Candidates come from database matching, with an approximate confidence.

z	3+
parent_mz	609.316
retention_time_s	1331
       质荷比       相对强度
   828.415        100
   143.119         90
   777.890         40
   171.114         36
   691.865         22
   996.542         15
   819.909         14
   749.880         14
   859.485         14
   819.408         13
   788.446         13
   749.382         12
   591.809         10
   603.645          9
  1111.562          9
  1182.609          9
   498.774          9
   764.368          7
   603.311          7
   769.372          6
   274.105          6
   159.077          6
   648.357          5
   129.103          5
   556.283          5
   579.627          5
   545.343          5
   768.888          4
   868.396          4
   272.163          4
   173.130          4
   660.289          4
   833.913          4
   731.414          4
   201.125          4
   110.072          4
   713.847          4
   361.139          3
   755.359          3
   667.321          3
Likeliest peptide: AVTGDSLADHAGWLREK (0.99)
Mods: none | Formula: C79H124N24O26 | Calculated mass: 1824.9119 Da | Share of listed intensity explained: 93%
Peak labels: y4 (545.343); y6 (788.446); y7 (859.485); y8 (996.542); y8++ (498.774); y9 (1111.562); y9++ (556.283); y10 (1182.609); y10++ (591.809); y11++ (648.357); y12++ (691.865); y13++ (749.382); y14++ (777.890); y15++ (828.415); b2 (171.114); b3 (272.163); y1-H2O (129.103); y14-H2O++ (768.888); y14-NH3++ (769.372); y15-H2O++ (819.408); y15-NH3++ (819.909); a2 (143.119); precursor-H2O+++ (603.311); precursor-NH3+++ (603.645); int. TG (159.077); int. VT-CO (173.130); int. VT (201.125); int. TGD (274.105); int. TGDS (361.139); Imm-H (110.072); y13++ 13C (749.880)

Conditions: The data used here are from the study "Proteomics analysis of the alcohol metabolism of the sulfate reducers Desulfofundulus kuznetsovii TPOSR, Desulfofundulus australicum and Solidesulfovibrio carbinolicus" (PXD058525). The sample: material: cells; genotype: wild type; treatment: electron donor: ethanol; dose: 20 mM; medium: sulfate basal medium with cobalt and vitamin B12; time: mid-exponential phase. Cleavage enzyme: trypsin. Fragmentation: HCD; instrument: Orbitrap Exploris 480.